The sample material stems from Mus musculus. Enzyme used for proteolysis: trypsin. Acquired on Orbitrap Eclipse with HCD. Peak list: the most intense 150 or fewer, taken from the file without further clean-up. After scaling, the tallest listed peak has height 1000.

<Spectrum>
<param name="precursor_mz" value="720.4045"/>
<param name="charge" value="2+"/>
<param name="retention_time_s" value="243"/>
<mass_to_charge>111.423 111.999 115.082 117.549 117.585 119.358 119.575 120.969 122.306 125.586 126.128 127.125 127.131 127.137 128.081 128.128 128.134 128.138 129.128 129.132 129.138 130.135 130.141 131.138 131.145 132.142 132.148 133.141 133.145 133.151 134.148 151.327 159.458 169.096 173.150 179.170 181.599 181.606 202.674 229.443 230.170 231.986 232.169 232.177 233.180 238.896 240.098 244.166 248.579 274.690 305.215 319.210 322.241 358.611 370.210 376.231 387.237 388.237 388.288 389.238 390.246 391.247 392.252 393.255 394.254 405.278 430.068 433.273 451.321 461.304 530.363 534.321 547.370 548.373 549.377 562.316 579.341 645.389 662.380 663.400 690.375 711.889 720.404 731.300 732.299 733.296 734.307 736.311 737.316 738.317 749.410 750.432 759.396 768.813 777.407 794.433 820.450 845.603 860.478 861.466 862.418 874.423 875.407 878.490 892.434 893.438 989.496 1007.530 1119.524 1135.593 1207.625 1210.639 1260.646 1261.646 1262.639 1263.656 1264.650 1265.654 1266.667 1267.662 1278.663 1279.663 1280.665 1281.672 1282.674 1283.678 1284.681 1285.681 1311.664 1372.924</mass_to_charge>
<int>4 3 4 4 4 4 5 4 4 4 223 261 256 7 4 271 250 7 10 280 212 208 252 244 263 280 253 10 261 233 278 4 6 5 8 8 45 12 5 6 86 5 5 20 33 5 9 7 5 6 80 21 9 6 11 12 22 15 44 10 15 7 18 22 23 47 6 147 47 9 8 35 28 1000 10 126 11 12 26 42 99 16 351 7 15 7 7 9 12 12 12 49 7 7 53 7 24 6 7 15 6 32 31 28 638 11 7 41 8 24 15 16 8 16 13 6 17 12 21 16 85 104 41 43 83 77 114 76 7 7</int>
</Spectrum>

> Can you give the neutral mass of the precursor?
1438.794 Da, the result of (m/z minus 1.00728) times 2.

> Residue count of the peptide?
Residue count: 7.

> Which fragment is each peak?
y(1)+ = 451.321, y(2)+ = 548.373, y(3)+ = 663.400, y(4)+ = 750.432, y(5)+ = 878.490, y(6)+ = 1007.530, b(1)+ = 433.273, b(2)+ = 562.316, b(3)+ = 690.375, b(4)+ = 777.407, b(5)+ = 892.434, b(6)+ = 989.496, y(2)-H2O+ = 530.363, y(3)-H2O+ = 645.389, y(5)-H2O+ = 860.478, y(5)-NH3+ = 861.466, b(4)-H2O+ = 759.396, b(5)-H2O+ = 874.423, b(5)-NH3+ = 875.407, a(1)+ = 405.278, a(2)+ = 534.321, a(3)+ = 662.380, a(4)+ = 749.410, prec-NH3++ = 711.889, prec++ = 720.404, intact tag = 305.215, reporter ion = 126.128, reporter ion = 127.125, reporter ion = 127.131, reporter ion = 127.137, reporter ion = 128.128, reporter ion = 128.134, reporter ion = 128.138, reporter ion = 129.128, reporter ion = 129.132, reporter ion = 129.138, reporter ion = 130.135, reporter ion = 130.141, reporter ion = 131.138, reporter ion = 131.145, reporter ion = 132.142, reporter ion = 132.148, reporter ion = 133.141, reporter ion = 133.145, reporter ion = 133.151, reporter ion = 134.148, y(2)+ isotope = 549.377, b(5)+ isotope = 893.438

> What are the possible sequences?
{"(tmtpro)-QEQSDPK(tmtpro)": 0.99}